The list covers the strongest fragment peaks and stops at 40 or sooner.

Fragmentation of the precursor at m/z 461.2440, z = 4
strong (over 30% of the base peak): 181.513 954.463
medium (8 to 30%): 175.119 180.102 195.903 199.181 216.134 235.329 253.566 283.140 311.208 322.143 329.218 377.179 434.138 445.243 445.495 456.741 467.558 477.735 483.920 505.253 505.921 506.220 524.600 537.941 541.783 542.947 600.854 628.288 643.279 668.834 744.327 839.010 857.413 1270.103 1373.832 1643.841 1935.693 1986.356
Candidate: SKILM(+15.99)GNKPLTHESDR (confidence 99%)
Matched intensity: 51% | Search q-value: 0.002 | Protein match: Uncharacterized protein (CHLRE_01g015850v5, A8HPK6) | Observed mass: 1840.947 Da
Assigned peaks:
m/z 954.46: y8
m/z 542.95: y14^3
m/z 216.13: b2
m/z 744.33: y6
m/z 505.25: y13^3
m/z 377.18: y3
m/z 445.24: precursor-CH4SO^4
m/z 477.74: y8^2
m/z 456.74: precursor-H2O^4
m/z 506.22: y4
m/z 322.14: y5^2
m/z 175.12: y1
m/z 643.28: y5
m/z 541.78: y9^2
m/z 445.50: precursor-CH4SO^4 isotope
m/z 857.41: y7
m/z 311.21: b3-H2O
m/z 329.22: b3
m/z 467.56: y12^3

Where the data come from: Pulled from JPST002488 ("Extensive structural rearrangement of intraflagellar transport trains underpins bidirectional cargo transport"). The origin of the sample is Chlamydomonas reinhardtii. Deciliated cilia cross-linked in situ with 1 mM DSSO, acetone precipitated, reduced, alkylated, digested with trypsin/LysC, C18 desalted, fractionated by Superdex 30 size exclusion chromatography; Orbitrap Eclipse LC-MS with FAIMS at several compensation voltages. The sample: strain: CC-4422 (dhc1b-3, mt+); genotype: dhc1b-3 temperature-sensitive dynein-2 heavy chain mutant; material: cilia; treatment: 34 °C for 10 hours, in situ DSSO cross-linking; medium: Tris-acetate-phosphate (TAP); extract: DSSO cross-linked peptides, size exclusion chromatography fraction; fraction: SEC A2. Enzyme used for proteolysis: trypsin. What were the spectra measured on? Orbitrap Eclipse.